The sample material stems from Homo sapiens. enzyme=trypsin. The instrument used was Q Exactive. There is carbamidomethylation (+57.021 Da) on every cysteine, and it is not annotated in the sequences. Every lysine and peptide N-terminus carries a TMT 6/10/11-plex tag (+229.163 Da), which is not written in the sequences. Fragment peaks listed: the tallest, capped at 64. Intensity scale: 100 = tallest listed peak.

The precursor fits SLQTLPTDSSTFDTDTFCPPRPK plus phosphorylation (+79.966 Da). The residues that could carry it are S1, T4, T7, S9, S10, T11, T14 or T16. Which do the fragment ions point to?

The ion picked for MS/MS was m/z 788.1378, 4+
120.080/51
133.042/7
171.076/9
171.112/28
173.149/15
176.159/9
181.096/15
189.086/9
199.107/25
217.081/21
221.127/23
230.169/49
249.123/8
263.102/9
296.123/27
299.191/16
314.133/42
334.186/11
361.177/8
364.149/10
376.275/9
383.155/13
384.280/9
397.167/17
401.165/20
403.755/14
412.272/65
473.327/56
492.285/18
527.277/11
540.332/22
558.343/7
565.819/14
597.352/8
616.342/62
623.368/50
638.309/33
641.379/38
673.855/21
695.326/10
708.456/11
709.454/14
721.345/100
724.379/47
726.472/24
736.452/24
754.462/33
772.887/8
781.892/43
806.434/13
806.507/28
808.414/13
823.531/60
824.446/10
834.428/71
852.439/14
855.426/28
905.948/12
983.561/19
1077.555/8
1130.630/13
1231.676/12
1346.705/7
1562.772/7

Agreement with b1 at 397.167 and b3 at 638.309 is found for S1 but not for T4. S1, not T7, is consistent with b1 at 397.167, b3 at 638.309 and b5 at 852.439. The ions b1 at 397.167, b3 at 638.309 and b5 at 852.439 fit S1 and not S9. S(+79.97)LQTLPTDSSTFDTDTFCPPRPK, modified at S1.

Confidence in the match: 0.99
Matched peaks:
  376.275 y1
  473.327 y2
  823.531 y5
  412.272 y5 2+
  983.561 y6
  492.285 y6 2+
  1130.630 y7
  565.819 y7 2+
  1231.676 y8
  616.342 y8 2+
  1346.705 y9
  673.855 y9 2+
  724.379 y10 2+
  1562.772 y11
  781.892 y11 2+
  855.426 y12 2+
  905.948 y13 2+
  397.167 b1
  638.309 b3
  852.439 b5
  709.454 y4-NH3
  806.507 y5-NH3
  403.755 y5-NH3 2+
  772.887 y11-H2O 2+
  540.332 b3-H3PO4
  641.379 b4-H3PO4
  721.345 b4-H2O
  754.462 b5-H3PO4
  834.428 b5-H2O
  824.446 a5
  171.076 internal ST-H2O
  171.112 internal PT-CO
  181.096 internal PT-H2O
  189.086 internal ST
  199.107 internal PT
  217.081 internal TD
  221.127 internal TF-CO
  249.123 internal TF
  263.102 internal FD
  296.123 internal PTD-H2O
  314.133 internal PTD
  364.149 internal TFD
  401.165 internal PTDS
  120.080 Imm-F
  133.042 Imm-C(cam)
  230.169 whole tag